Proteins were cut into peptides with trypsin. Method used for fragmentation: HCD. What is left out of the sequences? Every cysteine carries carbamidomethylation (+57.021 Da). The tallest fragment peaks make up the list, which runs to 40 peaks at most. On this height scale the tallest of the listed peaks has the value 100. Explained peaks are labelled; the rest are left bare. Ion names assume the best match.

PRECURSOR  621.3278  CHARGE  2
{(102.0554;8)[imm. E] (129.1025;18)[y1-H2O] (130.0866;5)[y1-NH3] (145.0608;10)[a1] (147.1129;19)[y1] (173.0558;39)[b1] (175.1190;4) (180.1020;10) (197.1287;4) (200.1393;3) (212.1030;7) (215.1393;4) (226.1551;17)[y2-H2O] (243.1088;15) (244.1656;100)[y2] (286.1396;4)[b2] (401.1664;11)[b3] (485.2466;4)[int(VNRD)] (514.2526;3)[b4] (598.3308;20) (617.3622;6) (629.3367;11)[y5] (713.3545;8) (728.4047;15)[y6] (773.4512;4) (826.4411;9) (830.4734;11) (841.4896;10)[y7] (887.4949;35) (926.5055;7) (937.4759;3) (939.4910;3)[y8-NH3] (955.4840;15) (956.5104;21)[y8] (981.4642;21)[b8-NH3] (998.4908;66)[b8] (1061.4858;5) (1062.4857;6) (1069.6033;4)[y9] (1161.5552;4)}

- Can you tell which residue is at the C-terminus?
  K, lysine.

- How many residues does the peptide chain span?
  Number of residues: 10.

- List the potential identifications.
  (carb)-EIDLVNRDPK
ID confidence: 90%

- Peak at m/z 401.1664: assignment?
  The peak at m/z 401.1664 comes from b3, that is, the first 3 residues (EID), charge 1+.

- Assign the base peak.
  The ion at m/z 244.1656 is y2, corresponding to the last 2 residues (PK), charge 1+.

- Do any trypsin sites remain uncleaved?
  1, on the C-terminal side of R7.

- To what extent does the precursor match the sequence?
  The m/z should be 621.3279 in theory, so the error is -0.1 ppm.